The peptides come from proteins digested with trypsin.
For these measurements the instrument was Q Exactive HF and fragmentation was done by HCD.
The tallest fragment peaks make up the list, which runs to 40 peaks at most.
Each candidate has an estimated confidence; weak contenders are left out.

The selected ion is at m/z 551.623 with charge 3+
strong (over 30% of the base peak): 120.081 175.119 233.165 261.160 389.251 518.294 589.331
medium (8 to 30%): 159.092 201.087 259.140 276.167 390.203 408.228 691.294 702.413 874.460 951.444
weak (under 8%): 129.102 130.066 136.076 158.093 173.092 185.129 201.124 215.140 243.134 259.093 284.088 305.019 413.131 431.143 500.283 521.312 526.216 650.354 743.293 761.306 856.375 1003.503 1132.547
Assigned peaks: Imm-F (120.081), y1-NH3 (158.093), int. AE-CO (173.092), y1 (175.119), int. IA (185.129), int. AE (201.087), int. IT (215.140), a2 (233.165), int. LE (243.134), int. EE (259.093), y2-NH3 (259.140), b2 (261.160), y2 (276.167), y3 (389.251), int. FLE (390.203), b3 (408.228), int. EEGD (431.143), y4-H2O (500.283), y4 (518.294), b4 (521.312), y5 (589.331), b5 (650.354), y6 (702.413), y8 (874.460), b8 (951.444), y9 (1003.503), y10 (1132.547)
First choice: FIFLEEGDIAEITR (firm)
Molecular formula: C76H117N17O24